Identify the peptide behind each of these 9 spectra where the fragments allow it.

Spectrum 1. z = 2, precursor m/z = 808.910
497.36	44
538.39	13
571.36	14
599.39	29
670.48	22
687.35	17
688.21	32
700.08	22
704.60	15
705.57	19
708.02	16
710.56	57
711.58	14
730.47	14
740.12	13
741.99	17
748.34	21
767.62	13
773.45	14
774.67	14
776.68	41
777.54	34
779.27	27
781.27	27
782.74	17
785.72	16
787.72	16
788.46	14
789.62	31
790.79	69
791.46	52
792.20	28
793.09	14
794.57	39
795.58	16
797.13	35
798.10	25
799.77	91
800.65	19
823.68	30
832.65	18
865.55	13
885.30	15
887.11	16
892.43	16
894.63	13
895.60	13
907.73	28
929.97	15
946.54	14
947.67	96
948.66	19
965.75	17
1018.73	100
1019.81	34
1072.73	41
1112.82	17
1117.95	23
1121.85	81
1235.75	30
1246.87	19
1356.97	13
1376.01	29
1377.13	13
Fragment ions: 704.60 y6, 832.65 y8 +GA, 947.67 y9 +N(deam), 1018.73 y10 +A, 1246.87 y12 +EV, 1376.01 y13 +E, 599.39 b5, 670.48 b6 +A, 785.72 b7 +N(deam), 767.62 b7-H2O, 571.36 a5, 799.77 p-H2O^2, 948.66 y9+i, 1019.81 y10+i, 1377.13 y13+i
Peptide call: LQEEVAN(deam)GATIESVR
ID confidence: 90%
Other possibilities: none found
Calculated mass: 1615.8053 Da
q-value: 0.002

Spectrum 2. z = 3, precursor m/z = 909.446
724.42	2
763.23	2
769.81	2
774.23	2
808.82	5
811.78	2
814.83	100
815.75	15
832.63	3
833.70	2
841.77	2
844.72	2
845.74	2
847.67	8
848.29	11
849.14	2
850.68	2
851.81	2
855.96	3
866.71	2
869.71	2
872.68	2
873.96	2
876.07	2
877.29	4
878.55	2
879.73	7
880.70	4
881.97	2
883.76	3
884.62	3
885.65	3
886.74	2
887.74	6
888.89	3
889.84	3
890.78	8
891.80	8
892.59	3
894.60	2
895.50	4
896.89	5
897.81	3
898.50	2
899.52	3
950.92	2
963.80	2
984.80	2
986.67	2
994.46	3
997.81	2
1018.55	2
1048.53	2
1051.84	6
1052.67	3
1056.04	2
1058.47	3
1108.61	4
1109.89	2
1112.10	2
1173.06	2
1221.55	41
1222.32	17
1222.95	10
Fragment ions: 1221.55 y23^2, 814.83 y23^3, 847.67 y24^3 +V
Peptide call: LAVPEIDSAAPDSMHATDATLVDTQR with an M+2 precursor
ID confidence: 25%
Other possibilities: LAVPEIDSAAPDSMHATDATLVDTQ(deam)R with an M+1 precursor 5%
The extra dalton could be deamidation or an isotope peak.

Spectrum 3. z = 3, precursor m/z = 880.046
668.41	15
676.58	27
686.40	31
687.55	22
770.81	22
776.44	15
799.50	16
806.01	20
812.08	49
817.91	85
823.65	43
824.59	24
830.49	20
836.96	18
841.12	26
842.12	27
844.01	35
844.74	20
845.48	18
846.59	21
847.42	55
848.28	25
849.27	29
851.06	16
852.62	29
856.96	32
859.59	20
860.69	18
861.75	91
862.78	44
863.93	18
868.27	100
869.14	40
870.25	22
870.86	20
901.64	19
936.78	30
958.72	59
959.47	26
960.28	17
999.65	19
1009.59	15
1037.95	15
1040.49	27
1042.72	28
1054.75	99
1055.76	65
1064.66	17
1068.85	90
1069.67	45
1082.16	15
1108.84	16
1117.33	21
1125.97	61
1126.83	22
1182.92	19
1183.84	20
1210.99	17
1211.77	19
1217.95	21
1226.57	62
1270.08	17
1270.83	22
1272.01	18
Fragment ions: 776.44 y8, 844.01 y16^2, 901.64 y17^2 +D, 958.72 y18^2 +N(deam), 1040.49 y19^2 +Y, 1068.85 y20^2 +G, 1125.97 y21^2 +N, 1182.92 y22^2 +N, 1226.57 y23^2 +S, 1270.08 y24^2 +S, 1210.99 b23^2
Peptide call: VSSNNGYN(deam)DSLLSHEEDGDEGAEAK
ID confidence: 55%
Other possibilities: VSSNN(deam)GYNDSLLSHEEDGDEGAEAK 20%; VSSNNGYNDSLLSHEEDGDEGAEAK with an M+1 precursor 5%
The extra dalton could be deamidation or an isotope peak.

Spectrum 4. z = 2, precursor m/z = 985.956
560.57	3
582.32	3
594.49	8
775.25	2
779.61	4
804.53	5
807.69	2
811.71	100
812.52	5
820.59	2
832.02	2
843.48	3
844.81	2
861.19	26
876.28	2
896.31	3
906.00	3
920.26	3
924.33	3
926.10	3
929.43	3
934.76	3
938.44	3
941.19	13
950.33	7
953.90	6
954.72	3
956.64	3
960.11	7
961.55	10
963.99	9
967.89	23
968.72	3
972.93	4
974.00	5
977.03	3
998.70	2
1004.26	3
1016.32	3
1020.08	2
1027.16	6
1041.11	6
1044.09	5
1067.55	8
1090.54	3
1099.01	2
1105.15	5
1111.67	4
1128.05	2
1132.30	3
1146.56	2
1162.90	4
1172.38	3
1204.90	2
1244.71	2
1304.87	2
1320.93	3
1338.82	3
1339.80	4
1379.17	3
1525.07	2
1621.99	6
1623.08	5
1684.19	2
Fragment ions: -
Peptide call: no peptide assigned

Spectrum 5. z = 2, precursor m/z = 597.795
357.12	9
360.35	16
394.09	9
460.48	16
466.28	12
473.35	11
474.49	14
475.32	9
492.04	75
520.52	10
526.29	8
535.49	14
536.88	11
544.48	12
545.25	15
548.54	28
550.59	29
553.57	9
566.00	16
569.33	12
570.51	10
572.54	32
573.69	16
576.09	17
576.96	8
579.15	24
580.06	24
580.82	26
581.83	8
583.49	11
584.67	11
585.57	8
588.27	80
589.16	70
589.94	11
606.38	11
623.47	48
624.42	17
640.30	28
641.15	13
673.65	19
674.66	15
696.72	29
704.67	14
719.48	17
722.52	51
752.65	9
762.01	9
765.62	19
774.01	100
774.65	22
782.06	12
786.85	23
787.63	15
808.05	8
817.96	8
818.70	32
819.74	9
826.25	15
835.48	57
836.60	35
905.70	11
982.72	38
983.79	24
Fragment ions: 623.47 y4, 722.52 y5 +V, 835.48 y6 +L, 982.72 y7 +M(ox), 492.04 y7^2, 548.54 y8^2 +L, 360.35 b3 +VLM(ox), 473.35 b4 +L, 572.54 b5 +V, 905.70 b7 +W(diox)D, 573.69 b5+i, 624.42 y4+i, 836.60 y6+i, 983.79 y7+i
Peptide call: VLM(ox)LVW(diox)DDR
ID confidence: 85%
Other possibilities: none found
Calculated mass: 1193.5751 Da
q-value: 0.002

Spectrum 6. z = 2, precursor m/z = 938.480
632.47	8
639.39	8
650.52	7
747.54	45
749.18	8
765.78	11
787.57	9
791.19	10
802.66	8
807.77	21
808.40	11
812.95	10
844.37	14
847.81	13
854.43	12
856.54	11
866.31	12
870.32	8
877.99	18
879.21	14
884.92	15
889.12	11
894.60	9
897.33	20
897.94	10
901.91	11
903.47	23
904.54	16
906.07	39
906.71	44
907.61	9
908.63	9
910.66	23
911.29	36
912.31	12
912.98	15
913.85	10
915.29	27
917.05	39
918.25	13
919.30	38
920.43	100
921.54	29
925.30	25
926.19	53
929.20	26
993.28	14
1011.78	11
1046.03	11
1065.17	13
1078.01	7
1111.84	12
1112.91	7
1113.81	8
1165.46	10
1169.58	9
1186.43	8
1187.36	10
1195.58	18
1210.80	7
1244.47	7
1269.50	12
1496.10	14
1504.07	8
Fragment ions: -
Peptide call: not identified

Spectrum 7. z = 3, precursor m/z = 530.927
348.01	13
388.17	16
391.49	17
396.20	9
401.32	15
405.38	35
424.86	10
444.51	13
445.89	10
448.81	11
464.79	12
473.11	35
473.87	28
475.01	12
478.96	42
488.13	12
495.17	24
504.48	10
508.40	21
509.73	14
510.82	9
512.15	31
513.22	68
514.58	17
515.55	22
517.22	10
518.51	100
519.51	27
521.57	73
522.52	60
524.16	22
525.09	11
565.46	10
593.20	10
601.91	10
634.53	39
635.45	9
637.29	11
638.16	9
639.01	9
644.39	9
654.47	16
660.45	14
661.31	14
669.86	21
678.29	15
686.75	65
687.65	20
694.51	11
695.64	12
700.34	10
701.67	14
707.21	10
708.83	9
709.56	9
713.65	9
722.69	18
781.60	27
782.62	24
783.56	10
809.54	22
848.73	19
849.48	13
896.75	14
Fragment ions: 634.53 y6, 781.60 y7 +F, 391.49 y7^2, 448.81 y8^2 +D, 513.22 y9^2 +E, 565.46 b5, 694.51 b6 +E, 348.01 b6^2, 809.54 b7 +D, 405.38 b7^2, 478.96 b8^2 +F, 601.91 b10^2 +DM, 686.75 b12^2 +AV, 722.69 b13^2 +A, 635.45 y6+i
Peptide call: VHVTQEDFDMAVAK with an M+1 precursor
ID confidence: 99%
Other possibilities: none found
Calculated mass: 1588.7555 Da
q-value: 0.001

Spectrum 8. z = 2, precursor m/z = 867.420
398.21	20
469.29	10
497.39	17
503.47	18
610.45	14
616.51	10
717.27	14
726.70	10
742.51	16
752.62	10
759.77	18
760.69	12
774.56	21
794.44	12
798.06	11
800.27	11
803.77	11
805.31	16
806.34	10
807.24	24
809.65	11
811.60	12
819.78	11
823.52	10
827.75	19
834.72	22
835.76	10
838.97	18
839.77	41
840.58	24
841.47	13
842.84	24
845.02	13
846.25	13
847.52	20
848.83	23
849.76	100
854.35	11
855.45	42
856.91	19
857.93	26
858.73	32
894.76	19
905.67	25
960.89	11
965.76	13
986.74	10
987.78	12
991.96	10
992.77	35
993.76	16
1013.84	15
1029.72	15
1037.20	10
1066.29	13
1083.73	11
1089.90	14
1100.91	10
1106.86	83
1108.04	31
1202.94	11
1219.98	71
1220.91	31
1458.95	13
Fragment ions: 503.47 y4, 616.51 y5 +I, 905.67 y7 +W(diox)A, 992.77 y8 +S, 1106.86 y9 +N, 1219.98 y10 +L, 742.51 b7, 1458.95 b13, 497.39 b5-H2O, 811.60 b8-H2O, 1029.72 b9-H2O, 610.45 b6-H2O or y10^2, 858.73 p-H2O^2, 993.76 y8+i, 1108.04 y9+i, 1220.91 y10+i
Peptide call: EGNDVLNSW(diox)AINIEK
ID confidence: 90%
Other possibilities: none found
Calculated mass: 1732.8268 Da
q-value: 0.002

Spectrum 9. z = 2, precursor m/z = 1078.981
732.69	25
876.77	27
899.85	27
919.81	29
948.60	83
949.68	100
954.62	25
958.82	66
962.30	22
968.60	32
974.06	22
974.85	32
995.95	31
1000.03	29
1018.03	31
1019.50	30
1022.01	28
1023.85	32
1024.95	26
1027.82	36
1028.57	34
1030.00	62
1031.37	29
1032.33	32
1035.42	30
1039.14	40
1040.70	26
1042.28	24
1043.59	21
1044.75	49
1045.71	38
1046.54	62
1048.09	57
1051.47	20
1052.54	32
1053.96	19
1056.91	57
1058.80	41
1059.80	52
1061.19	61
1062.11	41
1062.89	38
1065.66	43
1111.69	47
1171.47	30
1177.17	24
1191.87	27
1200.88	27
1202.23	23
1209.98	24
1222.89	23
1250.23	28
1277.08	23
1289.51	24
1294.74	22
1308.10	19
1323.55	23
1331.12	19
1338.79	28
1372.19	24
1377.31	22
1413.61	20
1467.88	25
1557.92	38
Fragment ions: 948.60 y8, 1111.69 y9 +Y, 1557.92 y12 +DW(diox)L, 958.82 y15^2 +QTE, 1046.54 b8, 1338.79 b10 +YE, 1467.88 b11 +E
Peptide call: LQQTEDW(diox)LYEEGEDEIK
ID confidence: 35%
Other possibilities: none found

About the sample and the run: The specimen is from Selaginella moellendorffii. Protease used: trypsin. These spectra were measured on Orbitrap Fusion Lumos. Expect fragment mass errors of up to 0.5 m/z.